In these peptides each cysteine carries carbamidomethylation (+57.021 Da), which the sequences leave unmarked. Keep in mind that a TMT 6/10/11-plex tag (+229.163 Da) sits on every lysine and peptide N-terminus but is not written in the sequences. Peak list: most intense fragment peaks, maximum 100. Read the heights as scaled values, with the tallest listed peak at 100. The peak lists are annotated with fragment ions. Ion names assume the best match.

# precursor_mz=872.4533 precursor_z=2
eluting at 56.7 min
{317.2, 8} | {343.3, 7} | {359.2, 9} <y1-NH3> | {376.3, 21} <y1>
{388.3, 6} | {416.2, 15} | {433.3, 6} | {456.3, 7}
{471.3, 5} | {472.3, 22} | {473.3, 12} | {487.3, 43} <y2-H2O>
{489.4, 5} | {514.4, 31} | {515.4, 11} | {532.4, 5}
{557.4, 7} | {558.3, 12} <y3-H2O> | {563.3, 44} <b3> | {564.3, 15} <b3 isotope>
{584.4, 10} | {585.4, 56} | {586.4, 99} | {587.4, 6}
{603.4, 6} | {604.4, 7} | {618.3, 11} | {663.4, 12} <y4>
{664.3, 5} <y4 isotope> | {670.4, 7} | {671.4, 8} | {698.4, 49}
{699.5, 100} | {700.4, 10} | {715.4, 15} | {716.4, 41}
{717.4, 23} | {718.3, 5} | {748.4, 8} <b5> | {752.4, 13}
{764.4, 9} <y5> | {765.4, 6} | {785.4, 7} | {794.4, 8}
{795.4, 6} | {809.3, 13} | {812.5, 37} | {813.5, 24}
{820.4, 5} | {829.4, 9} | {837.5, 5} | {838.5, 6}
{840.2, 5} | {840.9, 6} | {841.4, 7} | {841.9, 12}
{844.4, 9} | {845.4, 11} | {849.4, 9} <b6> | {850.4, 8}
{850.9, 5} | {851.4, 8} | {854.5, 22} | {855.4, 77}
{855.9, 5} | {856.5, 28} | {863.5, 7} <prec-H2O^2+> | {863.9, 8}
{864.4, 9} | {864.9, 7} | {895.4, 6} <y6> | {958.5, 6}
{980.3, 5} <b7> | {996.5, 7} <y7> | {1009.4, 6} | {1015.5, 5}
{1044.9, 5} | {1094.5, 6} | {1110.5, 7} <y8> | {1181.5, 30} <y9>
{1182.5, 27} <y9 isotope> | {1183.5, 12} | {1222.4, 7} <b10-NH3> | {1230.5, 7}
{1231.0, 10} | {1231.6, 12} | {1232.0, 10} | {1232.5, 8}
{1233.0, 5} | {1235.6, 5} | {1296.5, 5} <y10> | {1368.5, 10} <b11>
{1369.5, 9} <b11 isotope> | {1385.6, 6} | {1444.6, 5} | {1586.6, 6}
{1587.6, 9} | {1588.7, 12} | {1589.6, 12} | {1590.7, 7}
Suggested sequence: AFDANTMTSAEK
Probability correct: 90%
Runners-up: none
Formula: C69[13C]8H124N16[15N]2O25S; Calculated monoisotopic mass: 1742.8915 Da; Precursor mass error: +0.3 ppm; Explained intensity: 21%; Bond coverage: 8 of 11; Taxon: Homo sapiens; Stretches of unproven order: A1-F2, S9-E11

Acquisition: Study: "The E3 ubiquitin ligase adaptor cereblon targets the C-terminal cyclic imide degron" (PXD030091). The study covers Homo sapiens and Bos taurus. Sample conditions: strain: HEK293T; material: cells. The peptides result from digestion with trypsin. Acquisition: CID on Orbitrap Fusion Lumos. Fragment m/z values are accurate only to about 0.5.